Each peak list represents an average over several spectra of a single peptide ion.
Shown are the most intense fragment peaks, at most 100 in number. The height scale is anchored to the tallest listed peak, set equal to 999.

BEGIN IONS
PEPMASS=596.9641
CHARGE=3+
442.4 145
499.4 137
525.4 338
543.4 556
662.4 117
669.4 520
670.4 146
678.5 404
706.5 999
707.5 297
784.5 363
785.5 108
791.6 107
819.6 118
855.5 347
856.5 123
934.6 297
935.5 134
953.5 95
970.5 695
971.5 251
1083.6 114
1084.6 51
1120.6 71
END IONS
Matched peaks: [(706.5, "b6"), (970.5, "y8"), (543.4, "b5"), (669.4, "y5"), (678.5, "a6"), (784.5, "y6"), (855.5, "y7"), (525.4, "b5-H2O"), (707.5, "b6 isotope"), (934.6, "b8"), (971.5, "y8 isotope"), (670.4, "y5 isotope"), (442.4, "b4"), (935.5, "b8 isotope"), (856.5, "y7 isotope"), (819.6, "b7"), (1083.6, "y9"), (785.5, "y6 isotope"), (791.6, "a7"), (953.5, "y8-NH3"), (1120.6, "b10"), (1084.6, "y9 isotope")]
Likeliest peptide: RTALTYIDADGNWHR (almost certain)
PTMs: none | Share of listed intensity explained: 96% | Bonds covered: 7 of 14 | Order taken from the database: R1-L4, G11-R15

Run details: Organism: Zea mays. Ion dissociation was performed by HCD. Fragment m/z values are accurate only to about 0.5.